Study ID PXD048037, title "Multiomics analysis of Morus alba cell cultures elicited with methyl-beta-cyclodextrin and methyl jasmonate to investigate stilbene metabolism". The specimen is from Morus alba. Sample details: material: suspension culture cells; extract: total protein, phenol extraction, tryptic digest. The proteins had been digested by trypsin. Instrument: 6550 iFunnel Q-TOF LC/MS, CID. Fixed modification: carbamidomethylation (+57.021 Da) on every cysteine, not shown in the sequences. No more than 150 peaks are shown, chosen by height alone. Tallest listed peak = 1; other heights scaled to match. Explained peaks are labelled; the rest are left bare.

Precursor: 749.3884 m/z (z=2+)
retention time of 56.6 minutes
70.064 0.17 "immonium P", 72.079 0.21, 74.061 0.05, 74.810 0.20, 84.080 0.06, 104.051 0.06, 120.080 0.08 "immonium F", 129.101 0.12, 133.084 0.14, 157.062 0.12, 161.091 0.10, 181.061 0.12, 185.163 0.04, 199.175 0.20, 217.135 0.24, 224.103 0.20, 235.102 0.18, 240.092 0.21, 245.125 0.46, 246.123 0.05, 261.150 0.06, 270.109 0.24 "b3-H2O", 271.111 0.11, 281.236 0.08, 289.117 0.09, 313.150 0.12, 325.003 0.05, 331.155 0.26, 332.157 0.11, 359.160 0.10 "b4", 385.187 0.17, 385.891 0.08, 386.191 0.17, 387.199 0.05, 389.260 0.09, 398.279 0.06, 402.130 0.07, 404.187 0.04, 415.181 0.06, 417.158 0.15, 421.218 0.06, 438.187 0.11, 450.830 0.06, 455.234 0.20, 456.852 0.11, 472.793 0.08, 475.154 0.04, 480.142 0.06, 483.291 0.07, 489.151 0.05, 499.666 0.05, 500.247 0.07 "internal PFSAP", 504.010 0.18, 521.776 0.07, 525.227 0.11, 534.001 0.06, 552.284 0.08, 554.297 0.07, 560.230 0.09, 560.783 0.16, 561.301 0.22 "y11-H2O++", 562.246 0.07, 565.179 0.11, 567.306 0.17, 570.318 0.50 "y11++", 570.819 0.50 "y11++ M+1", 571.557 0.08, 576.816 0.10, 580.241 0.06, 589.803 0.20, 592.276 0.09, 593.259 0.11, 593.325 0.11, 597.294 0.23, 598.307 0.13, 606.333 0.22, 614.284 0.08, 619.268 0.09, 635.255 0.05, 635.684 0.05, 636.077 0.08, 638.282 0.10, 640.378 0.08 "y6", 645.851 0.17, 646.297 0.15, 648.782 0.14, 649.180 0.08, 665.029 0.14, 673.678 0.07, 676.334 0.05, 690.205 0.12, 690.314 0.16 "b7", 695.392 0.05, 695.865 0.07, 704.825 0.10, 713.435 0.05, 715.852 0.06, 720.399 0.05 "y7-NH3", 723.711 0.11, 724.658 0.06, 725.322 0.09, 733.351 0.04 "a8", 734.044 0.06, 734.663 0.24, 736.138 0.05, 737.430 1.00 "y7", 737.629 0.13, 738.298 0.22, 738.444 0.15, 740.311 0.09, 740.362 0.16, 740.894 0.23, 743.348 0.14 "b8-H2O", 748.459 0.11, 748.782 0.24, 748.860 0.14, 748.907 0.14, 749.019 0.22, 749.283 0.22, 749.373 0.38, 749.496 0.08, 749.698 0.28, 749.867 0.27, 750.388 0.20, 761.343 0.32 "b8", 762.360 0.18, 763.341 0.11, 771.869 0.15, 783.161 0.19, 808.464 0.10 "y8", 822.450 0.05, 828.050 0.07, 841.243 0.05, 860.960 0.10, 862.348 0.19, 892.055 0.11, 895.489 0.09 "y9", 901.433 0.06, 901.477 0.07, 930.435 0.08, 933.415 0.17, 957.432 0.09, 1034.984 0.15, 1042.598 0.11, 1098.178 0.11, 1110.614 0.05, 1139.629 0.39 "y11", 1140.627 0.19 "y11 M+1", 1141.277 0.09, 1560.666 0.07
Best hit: ESAAPFSAPPPASLR
Estimated confidence: very likely, 90%
Runners-up: -
Molecular formula: C67H104N18O21 | Precursor error: -0.1 ppm | Share of listed intensity explained: 22% | Bond coverage: 5 of 14 | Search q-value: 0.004 | From protein: Putative G3BP-like protein (L484_007006, W9RMT3) | Position in protein: 239-253 | Residues the ladder does not order: E1-A4, P5-F6, P10-R15